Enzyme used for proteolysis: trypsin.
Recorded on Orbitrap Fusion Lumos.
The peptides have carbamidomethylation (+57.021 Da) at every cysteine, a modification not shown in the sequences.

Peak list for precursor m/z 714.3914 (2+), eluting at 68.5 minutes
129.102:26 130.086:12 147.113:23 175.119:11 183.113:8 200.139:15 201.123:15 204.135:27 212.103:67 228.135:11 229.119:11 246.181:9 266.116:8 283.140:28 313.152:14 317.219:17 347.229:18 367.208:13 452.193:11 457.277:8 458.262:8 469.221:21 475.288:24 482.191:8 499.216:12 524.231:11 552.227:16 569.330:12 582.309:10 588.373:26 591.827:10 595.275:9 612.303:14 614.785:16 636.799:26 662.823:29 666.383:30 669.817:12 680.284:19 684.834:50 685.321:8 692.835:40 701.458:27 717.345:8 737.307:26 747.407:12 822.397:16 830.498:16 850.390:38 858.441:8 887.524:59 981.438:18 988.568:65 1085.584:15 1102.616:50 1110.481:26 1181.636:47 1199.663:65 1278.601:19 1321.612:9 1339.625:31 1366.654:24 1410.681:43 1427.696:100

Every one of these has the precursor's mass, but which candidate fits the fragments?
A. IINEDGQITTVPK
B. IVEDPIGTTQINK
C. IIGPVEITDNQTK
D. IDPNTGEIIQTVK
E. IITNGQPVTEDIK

(D)

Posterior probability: 0.99
Peak labels: 147.113 y1, 246.181 y2, 347.229 y3, 475.288 y4, 588.373 y5, 701.458 y6, 830.498 y7, 887.524 y8, 988.568 y9, 1102.616 y10, 1199.663 y11, 229.119 b2, 129.102 y1-H2O, 130.086 y1-NH3, 457.277 y4-H2O, 458.262 y4-NH3, 1085.584 y10-NH3, 591.827 y11-NH3++, 524.231 b5-NH3, 822.397 b8-H2O, 201.123 a2, 313.152 internal PNT, 499.216 internal PNTGE, 612.303 internal PNTGEI